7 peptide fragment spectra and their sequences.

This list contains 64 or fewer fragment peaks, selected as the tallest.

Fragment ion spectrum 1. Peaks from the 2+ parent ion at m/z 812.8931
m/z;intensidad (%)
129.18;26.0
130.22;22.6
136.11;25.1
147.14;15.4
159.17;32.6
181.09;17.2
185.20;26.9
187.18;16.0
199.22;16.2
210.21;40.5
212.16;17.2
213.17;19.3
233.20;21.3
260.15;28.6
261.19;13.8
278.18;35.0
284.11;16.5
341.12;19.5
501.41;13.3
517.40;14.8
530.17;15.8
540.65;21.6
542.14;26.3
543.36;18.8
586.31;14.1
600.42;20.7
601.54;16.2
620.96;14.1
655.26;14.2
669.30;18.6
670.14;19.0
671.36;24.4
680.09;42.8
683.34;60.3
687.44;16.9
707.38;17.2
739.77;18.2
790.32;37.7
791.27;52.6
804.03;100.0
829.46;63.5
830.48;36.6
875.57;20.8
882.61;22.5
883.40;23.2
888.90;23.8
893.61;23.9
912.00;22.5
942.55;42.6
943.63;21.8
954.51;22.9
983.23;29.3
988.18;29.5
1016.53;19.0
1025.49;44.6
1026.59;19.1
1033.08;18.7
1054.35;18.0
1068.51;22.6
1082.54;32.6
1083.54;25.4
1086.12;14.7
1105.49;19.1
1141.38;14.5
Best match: C[+125.0477]TTDHISAAGPWLK 90%
What each peak is: 129.18 y1-H2O, 147.14 y1, 159.17 W immonium, 260.15 y2, 543.36 y4, 600.42 y5, 655.26 a5, 671.36 y6, 683.34 b5, 804.03 parent-H2O^2+, 829.46 y8, 830.48 y8 13C, 883.40 b7, 942.55 y9, 943.63 y9 13C, 954.51 b8, 1025.49 b9, 1026.59 b9 13C, 1082.54 b10, 1083.54 b10 13C

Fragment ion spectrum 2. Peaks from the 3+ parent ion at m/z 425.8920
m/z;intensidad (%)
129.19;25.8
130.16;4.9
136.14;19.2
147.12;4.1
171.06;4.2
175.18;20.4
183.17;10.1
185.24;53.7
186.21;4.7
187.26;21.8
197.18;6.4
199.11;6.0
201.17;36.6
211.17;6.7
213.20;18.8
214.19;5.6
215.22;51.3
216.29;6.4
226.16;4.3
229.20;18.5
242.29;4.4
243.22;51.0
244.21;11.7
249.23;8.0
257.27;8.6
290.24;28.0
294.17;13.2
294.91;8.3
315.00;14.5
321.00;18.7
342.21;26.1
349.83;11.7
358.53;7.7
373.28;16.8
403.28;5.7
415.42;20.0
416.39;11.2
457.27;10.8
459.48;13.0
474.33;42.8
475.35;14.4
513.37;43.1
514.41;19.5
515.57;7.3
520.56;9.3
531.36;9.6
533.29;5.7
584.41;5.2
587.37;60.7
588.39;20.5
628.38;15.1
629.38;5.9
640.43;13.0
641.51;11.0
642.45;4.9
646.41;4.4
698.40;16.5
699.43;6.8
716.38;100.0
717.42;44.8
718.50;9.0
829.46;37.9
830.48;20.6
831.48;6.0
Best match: EVIDMELSALR 98%
What each peak is: 175.18 y1, 201.17 a2, 211.17 b2-H2O, 229.20 b2, 294.91 b5^2+, 342.21 b3, 457.27 b4, 459.48 b8^2+

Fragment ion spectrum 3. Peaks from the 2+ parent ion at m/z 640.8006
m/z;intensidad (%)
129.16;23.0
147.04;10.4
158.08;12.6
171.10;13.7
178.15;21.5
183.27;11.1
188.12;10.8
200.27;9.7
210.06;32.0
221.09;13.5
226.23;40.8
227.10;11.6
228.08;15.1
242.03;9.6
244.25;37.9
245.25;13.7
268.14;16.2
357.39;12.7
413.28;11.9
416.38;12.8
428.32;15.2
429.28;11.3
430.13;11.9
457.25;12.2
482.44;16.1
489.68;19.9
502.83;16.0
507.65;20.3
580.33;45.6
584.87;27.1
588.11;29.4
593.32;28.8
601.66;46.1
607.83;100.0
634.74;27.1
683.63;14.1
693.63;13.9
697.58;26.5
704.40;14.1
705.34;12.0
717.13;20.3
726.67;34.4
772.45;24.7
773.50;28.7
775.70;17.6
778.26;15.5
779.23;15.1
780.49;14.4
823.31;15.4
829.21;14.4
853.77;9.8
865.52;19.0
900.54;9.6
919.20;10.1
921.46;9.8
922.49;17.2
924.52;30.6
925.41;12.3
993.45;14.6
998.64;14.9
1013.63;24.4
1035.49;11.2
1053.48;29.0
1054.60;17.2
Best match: LNEC[+125.0477]VDHTPK 90%
What each peak is: 129.16 y1-H2O, 147.04 y1, 200.27 a2, 210.06 b2-H2O, 226.23 y2-H2O, 228.08 b2, 244.25 y2, 357.39 b3, 482.44 y4, 580.33 y5-NH3, 924.52 y7, 925.41 y7 13C, 1035.49 y8-H2O, 1053.48 y8, 1054.60 y8 13C

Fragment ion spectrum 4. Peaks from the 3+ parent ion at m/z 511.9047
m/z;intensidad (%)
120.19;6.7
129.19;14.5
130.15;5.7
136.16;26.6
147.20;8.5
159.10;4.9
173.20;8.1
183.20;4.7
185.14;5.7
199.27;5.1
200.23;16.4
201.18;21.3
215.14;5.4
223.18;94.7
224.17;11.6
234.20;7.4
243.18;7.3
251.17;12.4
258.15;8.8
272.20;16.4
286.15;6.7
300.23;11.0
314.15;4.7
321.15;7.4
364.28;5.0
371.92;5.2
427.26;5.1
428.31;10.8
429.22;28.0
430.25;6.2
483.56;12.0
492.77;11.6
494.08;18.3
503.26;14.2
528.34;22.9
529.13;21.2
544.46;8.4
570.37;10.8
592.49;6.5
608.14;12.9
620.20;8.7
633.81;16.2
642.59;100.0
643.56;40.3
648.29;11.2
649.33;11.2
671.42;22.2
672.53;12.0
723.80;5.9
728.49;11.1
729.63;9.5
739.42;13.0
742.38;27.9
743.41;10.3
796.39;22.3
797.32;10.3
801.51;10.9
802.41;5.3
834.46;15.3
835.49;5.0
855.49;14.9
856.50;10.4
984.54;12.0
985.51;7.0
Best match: SYC[+125.0477]AEIAHNVSSK 90%
What each peak is: 136.16 Y immonium, 147.20 y1, 223.18 a2, 234.20 y2, 251.17 b2, 321.15 y3, 371.92 y7^2+, 428.31 y8^2+, 492.77 y9^2+, 528.34 y10^2+, 642.59 y11^2+, 671.42 y6, 672.53 y6 13C, 723.80 y12^2+, 742.38 y7, 743.41 y7 13C, 855.49 y8, 856.50 y8 13C, 984.54 y9, 985.51 y9 13C

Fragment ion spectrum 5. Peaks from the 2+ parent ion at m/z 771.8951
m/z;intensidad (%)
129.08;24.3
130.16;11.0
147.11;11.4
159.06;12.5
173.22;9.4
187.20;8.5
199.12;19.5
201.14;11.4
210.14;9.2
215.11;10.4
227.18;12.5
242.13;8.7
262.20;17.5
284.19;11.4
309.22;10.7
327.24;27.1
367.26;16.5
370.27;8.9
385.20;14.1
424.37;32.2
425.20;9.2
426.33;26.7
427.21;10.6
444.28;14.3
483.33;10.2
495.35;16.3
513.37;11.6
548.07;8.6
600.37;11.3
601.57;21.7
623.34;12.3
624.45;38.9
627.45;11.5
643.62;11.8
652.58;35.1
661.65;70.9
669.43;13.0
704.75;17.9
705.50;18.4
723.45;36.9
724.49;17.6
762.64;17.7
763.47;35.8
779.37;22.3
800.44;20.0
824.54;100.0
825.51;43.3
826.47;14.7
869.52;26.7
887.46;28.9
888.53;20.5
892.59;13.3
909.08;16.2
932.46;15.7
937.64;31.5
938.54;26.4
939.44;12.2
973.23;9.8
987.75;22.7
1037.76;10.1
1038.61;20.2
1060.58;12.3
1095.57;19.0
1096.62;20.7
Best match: KLQIQC[+125.0477]VVEDDK 90%
What each peak is: 129.08 y1-H2O, 147.11 y1, 242.13 b2, 262.20 y2, 370.27 b3, 483.33 b4, 932.46 y7, 1037.76 b8, 1060.58 y8

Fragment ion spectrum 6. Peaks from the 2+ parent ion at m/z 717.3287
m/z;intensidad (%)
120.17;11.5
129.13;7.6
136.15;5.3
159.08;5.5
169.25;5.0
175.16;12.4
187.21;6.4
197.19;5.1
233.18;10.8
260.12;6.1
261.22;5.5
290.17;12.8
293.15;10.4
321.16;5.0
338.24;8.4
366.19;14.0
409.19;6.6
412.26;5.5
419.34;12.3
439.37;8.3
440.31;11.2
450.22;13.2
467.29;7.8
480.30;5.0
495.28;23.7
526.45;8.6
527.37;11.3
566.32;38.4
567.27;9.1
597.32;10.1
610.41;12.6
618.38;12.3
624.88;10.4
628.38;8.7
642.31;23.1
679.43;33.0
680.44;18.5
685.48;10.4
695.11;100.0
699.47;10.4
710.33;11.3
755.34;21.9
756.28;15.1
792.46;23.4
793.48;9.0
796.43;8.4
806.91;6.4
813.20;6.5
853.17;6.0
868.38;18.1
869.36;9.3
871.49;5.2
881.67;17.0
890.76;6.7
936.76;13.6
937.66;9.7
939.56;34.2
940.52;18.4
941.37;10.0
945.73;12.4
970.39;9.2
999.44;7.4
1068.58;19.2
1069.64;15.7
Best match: C[+125.0477]HEFLIFEDR 90%
What each peak is: 120.17 F immonium, 175.16 y1, 290.17 y2, 338.24 a2, 366.19 b2, 419.34 y3, 467.29 a3, 495.28 b3, 566.32 y4, 567.27 y4 13C, 642.31 b4, 679.43 y5, 680.44 y5 13C, 755.34 b5, 792.46 y6, 793.48 y6 13C, 868.38 b6, 869.36 b6 13C, 939.56 y7, 940.52 y7 13C, 1068.58 y8, 1069.64 y8 13C

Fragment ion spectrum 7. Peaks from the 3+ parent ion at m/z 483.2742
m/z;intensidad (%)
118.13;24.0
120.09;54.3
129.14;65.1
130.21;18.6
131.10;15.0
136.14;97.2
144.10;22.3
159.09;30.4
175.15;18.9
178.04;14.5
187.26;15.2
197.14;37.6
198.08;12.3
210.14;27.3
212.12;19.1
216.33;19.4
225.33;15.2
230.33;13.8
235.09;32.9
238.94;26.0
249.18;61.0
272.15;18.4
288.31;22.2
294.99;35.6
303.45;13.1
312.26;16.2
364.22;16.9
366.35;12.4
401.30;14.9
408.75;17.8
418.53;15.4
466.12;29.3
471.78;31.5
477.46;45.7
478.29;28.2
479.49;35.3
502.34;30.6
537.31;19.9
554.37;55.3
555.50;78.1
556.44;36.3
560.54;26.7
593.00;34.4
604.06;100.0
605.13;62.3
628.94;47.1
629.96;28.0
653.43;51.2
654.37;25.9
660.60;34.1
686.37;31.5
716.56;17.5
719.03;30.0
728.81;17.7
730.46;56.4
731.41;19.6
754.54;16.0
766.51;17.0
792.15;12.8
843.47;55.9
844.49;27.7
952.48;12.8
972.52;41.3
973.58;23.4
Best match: KLPHELC[+125.0477]TLIR 90%
What each peak is: 175.15 y1, 238.94 b4^2+, 288.31 y2, 303.45 b5^2+, 401.30 y3, 477.46 parent-H2O^3+, 502.34 y4, 555.50 y8^2+, 604.06 y9^2+, 660.60 y10^2+, 730.46 y5, 731.41 y5 13C, 843.47 y6, 844.49 y6 13C, 972.52 y7, 973.58 y7 13C

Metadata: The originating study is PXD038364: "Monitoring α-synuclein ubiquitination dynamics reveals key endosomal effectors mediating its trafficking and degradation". The sample was sourced from Homo sapiens. Proteolysis was carried out with trypsin. The fragment scans are low resolution (about ±0.5 m/z).